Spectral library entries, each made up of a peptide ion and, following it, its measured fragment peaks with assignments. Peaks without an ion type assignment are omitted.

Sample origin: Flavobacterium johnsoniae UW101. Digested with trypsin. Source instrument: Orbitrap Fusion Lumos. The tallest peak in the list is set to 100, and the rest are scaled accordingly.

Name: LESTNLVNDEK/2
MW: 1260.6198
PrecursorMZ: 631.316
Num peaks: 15
129.102 39 y1-H2O
147.112 21 y1
215.139 96 a2
243.134 54 b2
258.145 14 y2-H2O
276.155 13 y2
416.215 11 y7²⁺
505.226 43 y4
604.294 39 y5
717.378 17 y6
831.419 29 y7
932.471 14 y8
1002.474 13 y9-NH3
1019.500 100 y9
1148.541 17 y10
Match probability: 99%

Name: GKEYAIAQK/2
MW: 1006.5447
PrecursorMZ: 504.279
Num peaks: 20
101.070 4 Q immonium
129.102 100 y1-H2O
130.086 8 y1-NH3
136.075 6 Y immonium
147.112 13 y1
169.097 5 b2-NH3
186.123 38 b2
200.102 7 internal AQ
257.160 6 y2-H2O
258.144 12 y2-NH3
275.170 11 y2
297.155 10 b3-H2O
315.167 13 b3
329.179 5 y3-NH3
346.208 28 y3
364.150 6 internal EYA
530.325 11 y5
693.392 27 y6
804.422 7 y7-H2O
822.433 36 y7
Match probability: 99%

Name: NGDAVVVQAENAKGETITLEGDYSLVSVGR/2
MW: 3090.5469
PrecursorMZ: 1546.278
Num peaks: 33
175.118 10 y1
232.140 28 y2
287.098 19 b3
341.108 22 b4-NH3
358.135 58 b4
418.241 57 y4
429.209 13 a5
440.177 40 b5-NH3
457.204 47 b5
517.308 24 y5
539.245 38 b6-NH3
556.272 47 b6
630.392 12 y6
638.313 12 b7-NH3
655.338 10 b7
717.424 18 y7
783.402 15 b8
854.436 10 b9
880.487 100 y8
1052.537 57 y10
1168.557 14 b12
1181.576 40 y11
1268.652 15 y24²⁺
1269.150 31 y24²⁺ isotope
1294.658 25 y12
1318.179 11 y25²⁺
1395.708 66 y13
1508.790 16 y14
1537.265 14 p-H2O²⁺
1609.839 36 y15
1795.901 76 y17
1924.004 22 y18
1995.037 15 y19
Match probability: 99%

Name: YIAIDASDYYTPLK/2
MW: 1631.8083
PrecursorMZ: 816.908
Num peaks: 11
136.075 58 Y immonium
147.112 15 y1
249.159 100 a2
277.154 43 b2
300.156 14 internal AID
348.191 22 b3
357.249 28 y3
458.297 13 y4
1057.519 13 y9
1172.539 26 y10
1356.670 25 y12
Match probability: 99%